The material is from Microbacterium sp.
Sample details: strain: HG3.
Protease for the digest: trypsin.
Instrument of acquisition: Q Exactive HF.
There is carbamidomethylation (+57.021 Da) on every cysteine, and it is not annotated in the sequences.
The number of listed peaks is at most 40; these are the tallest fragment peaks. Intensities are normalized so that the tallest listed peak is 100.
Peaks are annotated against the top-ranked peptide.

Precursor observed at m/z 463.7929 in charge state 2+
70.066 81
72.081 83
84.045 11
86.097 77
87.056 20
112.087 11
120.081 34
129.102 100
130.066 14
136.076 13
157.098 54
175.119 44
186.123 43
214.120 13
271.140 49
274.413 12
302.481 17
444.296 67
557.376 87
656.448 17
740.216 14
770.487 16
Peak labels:
175.119,y1 +R
444.296,y4 +GLV
557.376,y5 +L
656.448,y6 +V
770.487,y7 +N
157.098,b2 +GV
271.140,b3 +N
129.102,a2
186.123,int VN-CO
214.120,int VN
72.081,Imm-V
86.097,Imm-L/I
87.056,Imm-N
112.087,Imm-R-NH3
Best candidate: GVNVLGLVR
Posterior probability: 80%
Next best: GVNVIGLVR (15%)
I/L variants: identical fragment masses.